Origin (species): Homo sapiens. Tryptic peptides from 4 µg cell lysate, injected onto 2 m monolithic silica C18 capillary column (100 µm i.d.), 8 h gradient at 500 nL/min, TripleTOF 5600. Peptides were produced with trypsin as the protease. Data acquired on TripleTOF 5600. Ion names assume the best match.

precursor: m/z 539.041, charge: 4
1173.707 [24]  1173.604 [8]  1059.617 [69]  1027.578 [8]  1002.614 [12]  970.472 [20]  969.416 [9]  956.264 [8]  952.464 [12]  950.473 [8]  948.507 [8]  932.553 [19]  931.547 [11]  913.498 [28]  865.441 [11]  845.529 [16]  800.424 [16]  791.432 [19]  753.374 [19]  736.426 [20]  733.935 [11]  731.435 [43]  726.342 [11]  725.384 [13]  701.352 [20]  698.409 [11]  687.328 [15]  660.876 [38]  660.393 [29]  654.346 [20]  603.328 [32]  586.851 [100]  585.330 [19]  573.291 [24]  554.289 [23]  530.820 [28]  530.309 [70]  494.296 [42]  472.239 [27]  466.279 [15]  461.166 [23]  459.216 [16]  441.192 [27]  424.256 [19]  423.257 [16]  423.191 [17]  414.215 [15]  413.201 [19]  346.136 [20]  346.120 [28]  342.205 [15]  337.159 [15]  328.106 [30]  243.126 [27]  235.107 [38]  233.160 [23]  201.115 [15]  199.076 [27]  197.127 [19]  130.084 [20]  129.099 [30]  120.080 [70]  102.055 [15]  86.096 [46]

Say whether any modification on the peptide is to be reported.
No modifications to list.

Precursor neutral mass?
The value is 2152.135 Da, the product of (m/z − 1.00728) and 4.

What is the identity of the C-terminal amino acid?
Lysine, i.e. K.

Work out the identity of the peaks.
{"603.328": "y5", "731.435": "y6", "931.547": "y8", "466.279": "y8++", "1059.617": "y10", "530.309": "y10++", "586.851": "y11++", "660.393": "y12++", "733.935": "y13++", "791.432": "y14++", "346.120": "b3", "459.216": "b4", "687.328": "b6", "130.084": "y1-NH3", "585.330": "y5-H2O", "199.076": "b2-H2O", "441.192": "b4-H2O", "554.289": "b5-H2O", "102.055": "a1", "342.205": "int IID", "472.239": "int KDEV", "86.096": "imm. L/I", "120.080": "imm. F"}

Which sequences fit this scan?
ESEIIDFFLGASLKDEVLK (confident)

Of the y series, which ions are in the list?
y5, y6, y8, y10, y11, y12, y13 and y14.

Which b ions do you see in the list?
b3, b4 and b6.